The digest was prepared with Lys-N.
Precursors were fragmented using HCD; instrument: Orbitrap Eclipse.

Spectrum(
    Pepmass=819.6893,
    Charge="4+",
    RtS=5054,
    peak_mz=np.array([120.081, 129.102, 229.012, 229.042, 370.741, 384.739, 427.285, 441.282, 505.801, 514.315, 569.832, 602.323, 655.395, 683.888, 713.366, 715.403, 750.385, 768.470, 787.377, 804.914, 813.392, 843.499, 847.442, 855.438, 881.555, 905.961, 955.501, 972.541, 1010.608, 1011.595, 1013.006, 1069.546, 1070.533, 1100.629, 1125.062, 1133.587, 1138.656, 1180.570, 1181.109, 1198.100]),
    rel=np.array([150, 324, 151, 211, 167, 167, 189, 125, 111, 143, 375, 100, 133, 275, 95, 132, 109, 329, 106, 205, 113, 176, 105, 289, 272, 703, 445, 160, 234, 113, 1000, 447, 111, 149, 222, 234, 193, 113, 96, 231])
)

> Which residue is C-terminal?
A (alanine).

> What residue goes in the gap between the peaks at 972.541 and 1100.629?
A residue mass of 128.095, that of lysine (K), matches the observed gap of 128.088.

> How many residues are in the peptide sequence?
The peptide is 27 residues long.

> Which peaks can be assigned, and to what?
1013.006 [y17++], 905.961 [y15++], 1069.546 [y18++], 955.501 [y16++], 569.832 [b9++], 768.470 [b6], 855.438 [y14++], 683.888 [b11++], 881.555 [b7], 1133.587 [y19++], 1010.608 [b8], 1198.100 [y20++], 1125.062 [y19-NH3++], 804.914 [y13++], 1138.656 [b9], 843.499 [y7], 384.739 [b6++], 972.541 [y8], 1100.629 [y9], 655.395 [b5], 715.403 [y6], 441.282 [b7++], 505.801 [b8++], 602.323 [y5], 713.366 [y18+++]

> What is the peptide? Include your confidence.
KRIQEIIEQLDVTTSEYEKEKLNERLA (99%)

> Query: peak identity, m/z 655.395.
The ion observed at m/z 655.395 is b5. It represents the first 5 residues (KRIQE), charge 1+.